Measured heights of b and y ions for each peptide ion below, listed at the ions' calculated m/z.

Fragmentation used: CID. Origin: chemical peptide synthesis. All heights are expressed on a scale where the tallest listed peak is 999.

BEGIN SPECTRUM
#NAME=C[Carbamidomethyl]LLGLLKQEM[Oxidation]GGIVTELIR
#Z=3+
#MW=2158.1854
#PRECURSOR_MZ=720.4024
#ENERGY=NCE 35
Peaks
201.147 (I=1) <y(3)++>
265.668 (I=2) <y(4)++>
274.122 (I=100) <b(2)>
288.203 (I=29) <y(2)>
316.192 (I=2) <y(5)++>
365.727 (I=8) <y(6)++>
387.206 (I=174) <b(3)>
401.287 (I=40) <y(3)>
422.269 (I=4) <y(7)++>
444.228 (I=48) <b(4)>
479.290 (I=13) <y(9)++>
528.299 (I=23) <b(9)++>
530.330 (I=109) <y(4)>
552.808 (I=33) <y(10)++>
557.312 (I=106) <b(5)>
601.817 (I=79) <b(10)++>
617.329 (I=20) <y(11)++>
630.328 (I=37) <b(11)++>
631.377 (I=293) <y(5)>
658.839 (I=74) <b(12)++>
670.396 (I=115) <b(6)>
681.358 (I=25) <y(12)++>
715.381 (I=1) <b(13)++>
730.446 (I=400) <y(6)>
745.406 (I=244) <y(13)++>
764.915 (I=121) <b(14)++>
798.491 (I=34) <b(7)>
801.948 (I=452) <y(14)++>
815.439 (I=32) <b(15)++>
843.530 (I=74) <y(7)>
858.490 (I=141) <y(15)++>
879.960 (I=30) <b(16)++>
887.001 (I=989) <y(16)++>
900.551 (I=57) <y(8)>
926.549 (I=33) <b(8)>
936.502 (I=68) <b(17)++>
943.543 (I=999) <y(17)++>
957.573 (I=145) <y(9)>
993.044 (I=49) <b(18)++>
1055.592 (I=36) <b(9)>
1104.608 (I=26) <y(10)>
1202.627 (I=9) <b(10)>
1233.651 (I=7) <y(11)>
1259.649 (I=3) <b(11)>
1316.670 (I=16) <b(12)>
1361.709 (I=9) <y(12)>
1429.754 (I=9) <b(13)>
1489.804 (I=1) <y(13)>
1528.823 (I=2) <b(14)>
END SPECTRUM

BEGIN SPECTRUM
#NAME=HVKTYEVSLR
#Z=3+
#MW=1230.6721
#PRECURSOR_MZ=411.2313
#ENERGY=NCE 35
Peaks
119.071 (I=5) <b(2)++>
175.119 (I=79) <y(1)>
183.118 (I=38) <b(3)++>
188.121 (I=6) <y(3)++>
233.642 (I=15) <b(4)++>
237.135 (I=330) <b(2)>
288.203 (I=117) <y(2)>
302.177 (I=11) <y(5)++>
315.174 (I=112) <b(5)++>
365.230 (I=272) <b(3)>
375.235 (I=869) <y(3)>
379.695 (I=169) <b(6)++>
383.708 (I=78) <y(6)++>
429.229 (I=171) <b(7)++>
434.232 (I=6) <y(7)++>
466.277 (I=28) <b(4)>
472.745 (I=29) <b(8)++>
474.303 (I=999) <y(4)>
498.280 (I=236) <y(8)++>
529.287 (I=25) <b(9)++>
547.814 (I=339) <y(9)++>
603.346 (I=407) <y(5)>
629.341 (I=32) <b(5)>
758.383 (I=52) <b(6)>
766.409 (I=82) <y(6)>
857.452 (I=3) <b(7)>
867.457 (I=87) <y(7)>
944.484 (I=1) <b(8)>
END SPECTRUM

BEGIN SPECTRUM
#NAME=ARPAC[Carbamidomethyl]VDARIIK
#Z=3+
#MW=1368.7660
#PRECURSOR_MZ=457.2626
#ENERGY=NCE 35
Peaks
147.113 (I=87) <y(1)>
187.144 (I=9) <y(3)++>
198.621 (I=6) <b(4)++>
228.146 (I=79) <b(2)>
260.197 (I=17) <y(2)>
265.195 (I=27) <y(4)++>
278.637 (I=61) <b(5)++>
300.713 (I=999) <y(5)++>
325.198 (I=6) <b(3)>
328.171 (I=23) <b(6)++>
358.227 (I=40) <y(6)++>
373.281 (I=16) <y(3)>
385.684 (I=26) <b(7)++>
396.235 (I=53) <b(4)>
407.761 (I=20) <y(7)++>
421.203 (I=28) <b(8)++>
487.776 (I=12) <y(8)++>
499.253 (I=122) <b(9)++>
523.295 (I=8) <y(9)++>
529.382 (I=58) <y(4)>
555.795 (I=464) <b(10)++>
556.266 (I=464) <b(5)>
571.821 (I=156) <y(10)++>
600.419 (I=55) <y(5)>
612.338 (I=817) <b(11)++>
649.872 (I=4) <y(11)++>
655.334 (I=22) <b(6)>
715.446 (I=123) <y(6)>
770.361 (I=554) <b(7)>
814.515 (I=30) <y(7)>
841.398 (I=5) <b(8)>
974.545 (I=2) <y(8)>
997.500 (I=10) <b(9)>
END SPECTRUM

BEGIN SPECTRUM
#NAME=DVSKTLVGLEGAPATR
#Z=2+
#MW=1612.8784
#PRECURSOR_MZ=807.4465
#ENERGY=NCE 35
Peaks
276.167 (I=14) <y(2)>
302.135 (I=8) <b(3)>
347.204 (I=9) <y(3)>
430.230 (I=41) <b(4)>
436.235 (I=3) <y(9)++>
444.257 (I=264) <y(4)>
457.271 (I=12) <b(9)++>
485.769 (I=9) <y(10)++>
515.294 (I=84) <y(5)>
531.277 (I=78) <b(5)>
542.311 (I=5) <y(11)++>
550.303 (I=3) <b(11)++>
572.315 (I=340) <y(6)>
634.348 (I=5) <b(13)++>
644.361 (I=110) <b(6)>
656.883 (I=116) <y(13)++>
669.867 (I=9) <b(14)++>
700.399 (I=241) <y(14)++>
701.358 (I=265) <y(7)>
720.391 (I=13) <b(15)++>
743.430 (I=303) <b(7)>
749.933 (I=112) <y(15)++>
814.442 (I=106) <y(8)>
871.463 (I=999) <y(9)>
913.535 (I=94) <b(9)>
970.532 (I=416) <y(10)>
1042.578 (I=127) <b(10)>
1083.616 (I=251) <y(11)>
1099.599 (I=38) <b(11)>
1170.636 (I=178) <b(12)>
1184.663 (I=330) <y(12)>
1267.689 (I=4) <b(13)>
1312.758 (I=14) <y(13)>
1338.726 (I=7) <b(14)>
1399.790 (I=11) <y(14)>
1439.774 (I=23) <b(15)>
END SPECTRUM

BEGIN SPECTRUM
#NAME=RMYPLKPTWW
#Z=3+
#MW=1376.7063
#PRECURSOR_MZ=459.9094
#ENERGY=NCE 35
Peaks
205.097 (I=366) <y(1)>
226.110 (I=3) <b(3)++>
274.636 (I=56) <b(4)++>
288.149 (I=29) <b(2)>
331.178 (I=35) <b(5)++>
359.190 (I=9) <y(5)++>
391.176 (I=29) <y(2)>
395.226 (I=24) <b(6)++>
415.732 (I=13) <y(6)++>
443.752 (I=34) <b(7)++>
451.212 (I=300) <b(3)>
492.224 (I=1) <y(3)>
494.276 (I=52) <b(8)++>
545.790 (I=92) <y(8)++>
548.265 (I=13) <b(4)>
587.315 (I=999) <b(9)++>
589.277 (I=79) <y(4)>
611.310 (I=2) <y(9)++>
661.349 (I=79) <b(5)>
717.372 (I=68) <y(5)>
789.444 (I=3) <b(6)>
830.456 (I=7) <y(6)>
886.497 (I=17) <b(7)>
927.509 (I=1) <y(7)>
END SPECTRUM

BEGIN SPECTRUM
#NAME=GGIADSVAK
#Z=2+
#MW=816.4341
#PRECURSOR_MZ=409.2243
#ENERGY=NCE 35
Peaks
147.113 (I=24) <y(1)>
218.150 (I=38) <y(2)>
228.134 (I=253) <b(3)>
260.142 (I=1) <y(5)++>
295.661 (I=1) <y(6)++>
299.171 (I=170) <b(4)>
317.218 (I=14) <y(3)>
352.203 (I=499) <y(7)++>
380.714 (I=21) <y(8)++>
404.250 (I=37) <y(4)>
414.198 (I=3) <b(5)>
501.230 (I=11) <b(6)>
519.277 (I=352) <y(5)>
590.314 (I=999) <y(6)>
600.299 (I=27) <b(7)>
671.336 (I=40) <b(8)>
703.398 (I=39) <y(7)>
END SPECTRUM